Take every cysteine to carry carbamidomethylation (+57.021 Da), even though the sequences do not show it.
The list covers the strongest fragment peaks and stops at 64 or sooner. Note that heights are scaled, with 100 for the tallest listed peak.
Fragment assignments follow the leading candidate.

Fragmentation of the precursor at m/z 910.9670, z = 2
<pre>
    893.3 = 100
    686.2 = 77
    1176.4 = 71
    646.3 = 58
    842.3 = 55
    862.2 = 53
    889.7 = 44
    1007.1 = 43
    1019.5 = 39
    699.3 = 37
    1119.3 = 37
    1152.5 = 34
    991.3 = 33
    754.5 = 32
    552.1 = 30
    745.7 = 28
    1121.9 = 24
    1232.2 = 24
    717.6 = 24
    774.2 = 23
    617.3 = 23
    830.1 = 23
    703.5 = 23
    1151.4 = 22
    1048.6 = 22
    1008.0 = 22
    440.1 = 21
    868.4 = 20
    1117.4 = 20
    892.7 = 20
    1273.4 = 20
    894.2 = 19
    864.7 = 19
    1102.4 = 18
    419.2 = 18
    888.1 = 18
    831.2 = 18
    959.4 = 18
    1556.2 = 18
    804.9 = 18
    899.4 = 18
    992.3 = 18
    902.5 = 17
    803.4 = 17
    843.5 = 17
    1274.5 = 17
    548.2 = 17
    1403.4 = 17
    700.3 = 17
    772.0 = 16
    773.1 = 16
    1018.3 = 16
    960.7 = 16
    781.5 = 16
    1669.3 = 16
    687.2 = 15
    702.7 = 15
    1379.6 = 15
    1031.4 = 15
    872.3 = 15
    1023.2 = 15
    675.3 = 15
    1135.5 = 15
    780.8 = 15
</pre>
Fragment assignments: 552.1 -> y5+; 699.3 -> y6+ +F; 862.2 -> y7+ +Y; 991.3 -> y8+ +E; 1119.3 -> y9+ +Q; 1232.2 -> y10+ +L; 1379.6 -> y11+ +F; 754.5 -> y12++ +Q; 830.1 -> b7+; 959.4 -> b8+ +E; 419.2 -> y4-H2O+; 1102.4 -> y9-NH3+; 700.3 -> y6+ iso1; 992.3 -> y8+ iso1
Rank 1: ALEQFLQEYFDGNLK(+6) (prob. 0.99)
Modified residues: a heavy SILAC label on K15 | Chemical formula: C78[13C]6H123N19O26 | Monoisotopic mass: 1819.9088 Da | Matched intensity: 23% | Backbone bonds with an ion: 8 of 14 | From protein: Protein disulfide-isomerase A3 (Pdia3, P27773) | Observed mass: 1819.919 Da | Order not shown by the fragments: A1-E3, D11-K15

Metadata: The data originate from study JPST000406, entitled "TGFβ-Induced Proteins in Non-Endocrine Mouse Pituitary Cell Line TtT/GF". Taxon: Mus musculus. Conditions of this sample: strain: TtT/GF; material: cultured cells; silac mix: vehicle (light) and SB431542 TGFβ receptor I inhibitor (heavy); fraction: fraction 2. The peptides result from digestion with trypsin. Measurements were performed with LTQ Orbitrap as the instrument. The fragment scans are low resolution (about ±0.5 m/z).